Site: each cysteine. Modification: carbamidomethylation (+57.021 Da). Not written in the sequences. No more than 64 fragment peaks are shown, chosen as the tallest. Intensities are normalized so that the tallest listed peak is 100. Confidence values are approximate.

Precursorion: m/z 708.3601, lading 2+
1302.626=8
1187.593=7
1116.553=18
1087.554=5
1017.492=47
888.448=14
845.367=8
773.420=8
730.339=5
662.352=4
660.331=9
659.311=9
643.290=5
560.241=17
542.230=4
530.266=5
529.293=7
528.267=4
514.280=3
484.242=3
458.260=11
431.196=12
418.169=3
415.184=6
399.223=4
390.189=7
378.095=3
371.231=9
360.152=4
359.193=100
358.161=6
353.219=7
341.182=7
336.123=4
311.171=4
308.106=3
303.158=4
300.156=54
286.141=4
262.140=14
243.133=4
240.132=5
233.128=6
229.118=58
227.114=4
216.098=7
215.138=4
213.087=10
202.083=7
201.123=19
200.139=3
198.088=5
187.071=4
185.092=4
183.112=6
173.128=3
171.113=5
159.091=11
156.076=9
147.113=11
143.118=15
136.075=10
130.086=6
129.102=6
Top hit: LDAVEDLMAVPDK, firm
Chemical formula: C61H102N14O22S
Monoisotopic mass: 1414.7014 Da
Precursor error: +3.0 ppm
Matched intensity: 73%
Backbone bonds with an ion: 12 of 12
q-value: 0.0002
Source protein: DNA mismatch repair protein Msh6 (Msh6, P54276)
Location: 789-801
Organism: Mus musculus
Neutral mass: 1414.706 Da
Residues whose order the peaks leave open: none
Peak assignments:
1302.626=8 = y(12)+
1187.593=7 = y(11)+
1116.553=18 = y(10)+
1087.554=5 = ?
1017.492=47 = y(9)+
888.448=14 = y(8)+
845.367=8 = ?
773.420=8 = y(7)+
730.339=5 = ?
662.352=4 = ?
660.331=9 = y(6)+
659.311=9 = ?
643.290=5 = b(6)+
560.241=17 = ?
542.230=4 = ?
530.266=5 = ?
529.293=7 = y(5)+
528.267=4 = b(5)+
514.280=3 = ?
484.242=3 = ?
458.260=11 = y(4)+
431.196=12 = internal DLMA
418.169=3 = ?
415.184=6 = internal DAVE
399.223=4 = b(4)+
390.189=7 = ?
378.095=3 = ?
371.231=9 = a(4)+
360.152=4 = ?
359.193=100 = y(3)+
358.161=6 = internal EDL
353.219=7 = ?
341.182=7 = y(3)-H2O+
336.123=4 = ?
311.171=4 = ?
308.106=3 = ?
303.158=4 = ?
300.156=54 = b(3)+
286.141=4 = internal DAV
262.140=14 = y(2)+
243.133=4 = ?
240.132=5 = ?
233.128=6 = ?
229.118=58 = b(2)+
227.114=4 = ?
216.098=7 = ?
215.138=4 = ?
213.087=10 = internal PD
202.083=7 = ?
201.123=19 = a(2)+
200.139=3 = ?
198.088=5 = ?
187.071=4 = internal DA
185.092=4 = internal PD-CO
183.112=6 = ?
173.128=3 = ?
171.113=5 = internal AV
159.091=11 = ?
156.076=9 = ?
147.113=11 = y(1)+
143.118=15 = internal AV-CO
136.075=10 = ?
130.086=6 = y(1)-NH3+
129.102=6 = y(1)-H2O+

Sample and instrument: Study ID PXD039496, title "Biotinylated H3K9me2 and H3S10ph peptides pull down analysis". The sample material stems from Mus musculus. Conditions of this sample: strain: EGFP-SSC cell line; material: spermatogonial stem cell lysate; time: 48 h differentiation co-culture; extract: biotin-streptavidin peptide pull-down, on-bead digest. The protein sample was treated with trypsin for digestion. The experiment used Orbitrap Fusion Lumos as its mass spectrometer. The software merged each recognised isotope cluster into one peak at charge 1.